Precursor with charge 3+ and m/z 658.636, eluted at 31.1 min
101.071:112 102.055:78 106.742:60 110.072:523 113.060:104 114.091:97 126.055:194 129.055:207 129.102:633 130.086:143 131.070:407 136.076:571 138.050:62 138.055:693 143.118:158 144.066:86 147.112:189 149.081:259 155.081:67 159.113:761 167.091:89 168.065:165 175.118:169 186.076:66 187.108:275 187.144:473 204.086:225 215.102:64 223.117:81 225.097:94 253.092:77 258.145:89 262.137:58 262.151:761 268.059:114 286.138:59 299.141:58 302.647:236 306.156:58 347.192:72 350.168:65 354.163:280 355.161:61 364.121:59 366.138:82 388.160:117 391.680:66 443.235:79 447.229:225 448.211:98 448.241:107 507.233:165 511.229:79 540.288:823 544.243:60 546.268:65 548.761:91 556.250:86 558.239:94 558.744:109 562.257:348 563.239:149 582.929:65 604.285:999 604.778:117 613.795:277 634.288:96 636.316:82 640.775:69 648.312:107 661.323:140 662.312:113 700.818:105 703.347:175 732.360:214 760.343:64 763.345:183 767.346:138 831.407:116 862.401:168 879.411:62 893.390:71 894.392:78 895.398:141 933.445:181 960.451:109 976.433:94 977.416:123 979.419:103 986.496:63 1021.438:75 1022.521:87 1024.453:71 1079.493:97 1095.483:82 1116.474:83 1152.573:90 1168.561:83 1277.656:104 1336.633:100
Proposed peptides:
1) SVYSHPAHAEQYPGGM(ox)AR | 95%
PTMs: oxidation on M16
Molecular formula: C85H124N26O27S
Calculated mass: 1972.8850 Da
Explained intensity: 40%
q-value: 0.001
Species: Homo sapiens
Cleavage: one end was not made by the enzyme
Stretches of unproven order: S1-V2, S4-H5, P6-H8, G14-A17
Annotated peaks: {"y1": 175.118, "y5": 507.233, "y6": 604.285, "y6++": 302.647, "y7": 767.346, "y8": 895.398, "y8++": 448.211, "y9": 1024.453, "y10": 1095.483, "y13++": 700.818, "y16++": 894.392, "b2": 187.108, "b3": 350.168, "b8": 879.411, "b10": 1079.493, "y5-CH4SO": 443.235, "y6-CH4SO": 540.288, "y7-CH4SO": 703.347, "y8-CH4SO": 831.407, "y9-CH4SO": 960.451, "y13-CH4SO": 1336.633, "y14-H2O++": 760.343, "y16-CH4SO++": 862.401, "b5-H2O": 556.250, "a2": 159.113, "int. HPA": 306.156, "int. YSH": 388.160, "int. PAHAEQ": 634.288, "imm Q": 101.071, "imm E": 102.055, "imm H": 110.072, "imm Y": 136.076}

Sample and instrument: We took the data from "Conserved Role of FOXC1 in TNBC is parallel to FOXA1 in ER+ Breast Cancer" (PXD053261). organism=Homo sapiens. Sample details: strain: BT-549; material: cells (chromatin lysate); health: triple-negative breast cancer; medium: RPMI 1640 with 10% FBS; treatment: anti-FOXC1 pull-down; extract: RIME immunoprecipitation, on-bead tryptic digest. Protease: trypsin. Fragment spectra were generated by HCD and measured on Q Exactive HF.